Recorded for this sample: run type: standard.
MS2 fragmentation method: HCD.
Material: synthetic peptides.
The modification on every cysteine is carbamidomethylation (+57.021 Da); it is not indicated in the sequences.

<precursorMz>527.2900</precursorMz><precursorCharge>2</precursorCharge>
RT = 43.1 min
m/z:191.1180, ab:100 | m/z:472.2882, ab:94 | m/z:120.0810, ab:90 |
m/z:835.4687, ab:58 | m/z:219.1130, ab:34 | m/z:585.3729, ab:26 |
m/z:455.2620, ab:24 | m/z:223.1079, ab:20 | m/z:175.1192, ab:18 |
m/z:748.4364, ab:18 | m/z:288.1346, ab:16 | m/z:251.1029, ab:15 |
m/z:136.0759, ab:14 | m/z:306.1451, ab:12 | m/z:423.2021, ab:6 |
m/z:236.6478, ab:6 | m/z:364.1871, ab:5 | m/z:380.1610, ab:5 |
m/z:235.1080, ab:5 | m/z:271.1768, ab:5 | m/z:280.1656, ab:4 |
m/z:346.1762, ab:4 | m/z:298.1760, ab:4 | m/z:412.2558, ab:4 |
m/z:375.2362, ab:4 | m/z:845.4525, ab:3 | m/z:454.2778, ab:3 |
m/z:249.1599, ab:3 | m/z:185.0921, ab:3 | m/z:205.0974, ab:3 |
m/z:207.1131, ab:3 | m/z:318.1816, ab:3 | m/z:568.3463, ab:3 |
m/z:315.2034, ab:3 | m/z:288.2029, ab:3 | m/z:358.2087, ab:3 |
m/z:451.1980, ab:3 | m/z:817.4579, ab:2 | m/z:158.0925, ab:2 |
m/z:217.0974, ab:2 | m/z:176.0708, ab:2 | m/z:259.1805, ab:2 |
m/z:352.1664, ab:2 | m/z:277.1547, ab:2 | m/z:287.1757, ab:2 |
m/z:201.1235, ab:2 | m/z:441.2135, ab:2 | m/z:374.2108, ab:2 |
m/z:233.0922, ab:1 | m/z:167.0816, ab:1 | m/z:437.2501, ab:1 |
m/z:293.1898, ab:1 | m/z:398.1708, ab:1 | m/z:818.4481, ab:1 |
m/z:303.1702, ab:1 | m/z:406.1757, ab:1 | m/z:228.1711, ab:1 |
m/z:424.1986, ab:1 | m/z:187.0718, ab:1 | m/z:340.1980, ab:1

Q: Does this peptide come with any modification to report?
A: None to report.

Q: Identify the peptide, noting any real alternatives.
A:
  AFSYLPSLR (confidence 99%)

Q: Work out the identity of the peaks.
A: 191.1180 a2; 472.2882 y4; 120.0810 immonium F; 835.4687 y7; 219.1130 b2; 585.3729 y5; 455.2620 y4-NH3; 223.1079 int. SY-CO; 175.1192 y1; 748.4364 y6; 288.1346 b3-H2O; 251.1029 int. SY; 136.0759 immonium Y; 306.1451 b3; 236.6478 y4++; 364.1871 int. SYL; 380.1610 int. FSY-H2O; 235.1080 int. FS; 271.1768 y2-NH3; 280.1656 int. LPS-H2O; 346.1762 int. SYL-H2O; 298.1760 int. LPS; 375.2362 y3; 454.2778 y4-H2O; 249.1599 int. YL-CO; 185.0921 int. PS; 207.1131 int. FS-CO; 568.3463 y5-NH3; 288.2029 y2; 358.2087 y3-NH3; 451.1980 b4-H2O; 817.4579 y7-H2O; 158.0925 y1-NH3; 217.0974 int. FS-H2O; 277.1547 int. YL; 201.1235 int. SL; 374.2108 int. YLP; 233.0922 int. SY-H2O; 167.0816 int. PS-H2O; 293.1898 y5++; 398.1708 int. FSY; 818.4481 y7-NH3